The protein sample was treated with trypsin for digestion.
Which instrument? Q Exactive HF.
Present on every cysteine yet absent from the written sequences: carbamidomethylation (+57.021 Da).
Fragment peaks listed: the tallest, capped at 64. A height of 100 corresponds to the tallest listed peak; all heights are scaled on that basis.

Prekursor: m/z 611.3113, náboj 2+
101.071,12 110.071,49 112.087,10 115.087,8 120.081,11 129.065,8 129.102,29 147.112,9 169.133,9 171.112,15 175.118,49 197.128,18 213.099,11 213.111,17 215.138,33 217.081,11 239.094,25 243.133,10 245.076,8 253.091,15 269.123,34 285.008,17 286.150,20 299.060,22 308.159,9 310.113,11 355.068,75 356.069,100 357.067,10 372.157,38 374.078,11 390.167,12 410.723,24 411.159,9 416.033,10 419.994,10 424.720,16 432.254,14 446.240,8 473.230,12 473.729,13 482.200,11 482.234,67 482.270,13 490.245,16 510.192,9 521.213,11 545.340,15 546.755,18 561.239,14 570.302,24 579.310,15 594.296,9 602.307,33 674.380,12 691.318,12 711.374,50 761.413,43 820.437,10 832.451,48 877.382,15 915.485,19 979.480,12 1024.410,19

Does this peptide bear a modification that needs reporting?
Yes, as follows: oxidation on M3.

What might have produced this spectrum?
{"ELM(+15.99)ASEIKER": "99%"}

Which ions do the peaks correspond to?
imm. R-NH3 = 112.087 | y1 = 175.118 | a2 = 215.138 | b2 = 243.133 | y2-H2O = 286.150 | b3-H2O = 372.157 | b3 = 390.167 | y3 = 432.254 | y8 2+ = 490.245 | y4 = 545.340 | precursor-CH4SO 2+ = 579.310 | precursor-H2O 2+ = 602.307 | y5 = 674.380 | y6 = 761.413 | y7 = 832.451 | y8-CH4SO = 915.485 | y8 = 979.480

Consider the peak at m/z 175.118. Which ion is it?
m/z 175.118, ion y1, the last residue (R), charge 1+.

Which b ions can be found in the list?
b2 and b3.

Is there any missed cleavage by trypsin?
1 missed: after K8.